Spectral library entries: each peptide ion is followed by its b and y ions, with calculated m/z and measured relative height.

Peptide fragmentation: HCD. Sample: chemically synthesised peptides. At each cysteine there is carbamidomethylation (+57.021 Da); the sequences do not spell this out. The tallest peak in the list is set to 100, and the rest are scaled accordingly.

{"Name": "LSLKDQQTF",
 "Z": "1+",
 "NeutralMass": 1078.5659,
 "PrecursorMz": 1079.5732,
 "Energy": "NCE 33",
 "mz": [166.09, 201.12, 267.13, 314.21, 442.30, 557.33, 685.39, 766.37, 813.45, 879.46, 914.49, 966.49],
 "y": [5, 19, 9, 6, 23, 100, 73, 55, 58, 34, 26, 13],
 "assignment": ["y1+", "b2+", "y2+", "b3+", "b4+", "b5+", "b6+", "y6+", "b7+", "y7+", "b8+", "y8+"]}

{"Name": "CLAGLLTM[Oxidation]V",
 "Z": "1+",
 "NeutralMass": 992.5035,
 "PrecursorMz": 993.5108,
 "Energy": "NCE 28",
 "mz": [265.12, 274.12, 345.16, 366.17, 402.18, 479.25, 515.26, 592.34, 628.35, 649.36, 720.40, 729.40, 876.43],
 "y": [40, 22, 21, 53, 38, 36, 100, 11, 53, 21, 12, 33, 22],
 "assignment": ["y2+", "b2+", "b3+", "y3+", "b4+", "y4+", "b5+", "y5+", "b6+", "y6+", "y7+", "b7+", "b8+"]}

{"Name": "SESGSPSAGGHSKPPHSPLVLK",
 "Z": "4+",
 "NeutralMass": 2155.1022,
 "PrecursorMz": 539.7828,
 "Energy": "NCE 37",
 "mz": [147.11, 217.08, 260.20, 304.11, 359.27, 361.14, 397.25, 445.78, 447.27, 472.35, 485.28, 494.30, 508.96, 537.97, 558.35, 569.40, 570.32, 599.33, 601.87, 656.43, 670.40, 698.91, 727.42, 762.94, 793.49, 806.45, 854.98, 890.55, 898.49, 987.60, 1115.69, 1202.73],
 "y": [47, 100, 32, 6, 9, 1, 12, 8, 3, 3, 7, 55, 10, 16, 2, 31, 58, 7, 4, 23, 7, 4, 20, 21, 13, 33, 26, 16, 3, 55, 5, 6],
 "assignment": ["y1+", "b2+", "y2+", "b3+", "y3+", "b4+", "y7++", "y8++", "y12+++", "y4+", "y14+++", "y9++", "y15+++", "y16+++", "y10++", "y5+", "y17+++", "y18+++", "y11++", "y6+", "y12++", "y13++", "y14++", "y15++", "y7+", "y16++", "y17++", "y8+", "y18++", "y9+", "y10+", "y11+"]}

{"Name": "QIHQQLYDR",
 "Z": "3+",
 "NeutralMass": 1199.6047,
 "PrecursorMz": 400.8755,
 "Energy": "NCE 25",
 "mz": [175.12, 227.11, 254.14, 283.65, 290.15, 318.17, 379.21, 411.71, 453.21, 480.24, 507.27, 536.78, 566.29, 635.33, 694.35, 822.41],
 "y": [16, 5, 3, 3, 25, 5, 6, 2, 100, 15, 15, 5, 26, 5, 9, 7],
 "assignment": ["y1+", "y3++", "b4++", "y4++", "y2+", "b5++", "b3+", "y6++", "y3+", "y7++", "b4+", "y8++", "y4+", "b5+", "y5+", "y6+"]}

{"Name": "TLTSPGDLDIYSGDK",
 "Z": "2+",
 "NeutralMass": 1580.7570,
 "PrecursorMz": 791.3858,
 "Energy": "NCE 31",
 "mz": [147.11, 215.14, 262.14, 316.19, 319.16, 403.22, 406.19, 569.26, 590.28, 633.80, 682.34, 797.37, 910.45, 1025.48, 1082.50, 1179.55, 1266.58, 1367.63],
 "y": [3, 53, 3, 11, 6, 3, 16, 28, 83, 11, 20, 15, 14, 10, 25, 100, 24, 30],
 "assignment": ["y1+", "b2+", "y2+", "b3+", "y3+", "b4+", "y4+", "y5+", "y11++", "y12++", "y6+", "y7+", "y8+", "y9+", "y10+", "y11+", "y12+", "y13+"]}

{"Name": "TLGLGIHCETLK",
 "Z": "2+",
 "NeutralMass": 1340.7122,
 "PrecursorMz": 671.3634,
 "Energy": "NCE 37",
 "mz": [147.11, 215.14, 260.20, 272.16, 361.24, 394.19, 479.24, 490.29, 535.79, 564.30, 650.32, 787.38, 957.48, 981.48, 1070.57, 1127.59],
 "y": [55, 83, 28, 100, 14, 19, 17, 18, 14, 32, 92, 90, 77, 30, 13, 86],
 "assignment": ["y1+", "b2+", "y2+", "b3+", "y3+", "y6++", "y8++", "y4+", "y9++", "y10++", "y5+", "y6+", "y8+", "b9+", "y9+", "y10+"]}

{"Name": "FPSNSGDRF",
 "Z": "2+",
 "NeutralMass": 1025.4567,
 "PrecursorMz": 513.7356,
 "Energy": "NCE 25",
 "mz": [166.09, 245.13, 322.19, 332.16, 391.68, 431.20, 440.20, 446.20, 494.24, 533.24, 581.27, 695.31, 705.28, 782.34, 879.40],
 "y": [2, 10, 2, 3, 1, 5, 100, 2, 5, 1, 7, 10, 1, 38, 12],
 "assignment": ["y1+", "b2+", "y2+", "b3+", "y7++", "b8++", "y8++", "b4+", "y4+", "b5+", "y5+", "y6+", "b7+", "y7+", "y8+"]}

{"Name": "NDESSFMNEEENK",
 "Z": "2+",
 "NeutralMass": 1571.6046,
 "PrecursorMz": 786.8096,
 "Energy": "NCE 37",
 "mz": [147.11, 230.08, 261.16, 359.12, 390.20, 519.24, 648.28, 762.33, 893.37, 1040.44, 1127.47, 1214.50],
 "y": [10, 100, 41, 51, 24, 28, 11, 34, 34, 22, 17, 19],
 "assignment": ["y1+", "b2+", "y2+", "b3+", "y3+", "y4+", "y5+", "y6+", "y7+", "y8+", "y9+", "y10+"]}

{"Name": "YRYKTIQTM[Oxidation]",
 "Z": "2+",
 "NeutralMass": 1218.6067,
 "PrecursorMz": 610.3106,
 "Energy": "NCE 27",
 "mz": [166.05, 267.10, 320.17, 395.16, 413.23, 477.26, 483.24, 508.24, 527.79, 528.78, 609.29, 611.33, 712.38, 737.39, 825.46, 900.45, 953.52, 1054.57],
 "y": [40, 100, 11, 20, 2, 9, 4, 6, 37, 2, 5, 26, 11, 2, 35, 6, 61, 10],
 "assignment": ["y1+", "y2+", "b2+", "y3+", "b6++", "b7++", "b3+", "y4+", "b8++", "y8++", "y5+", "b4+", "b5+", "y6+", "b6+", "y7+", "b7+", "b8+"]}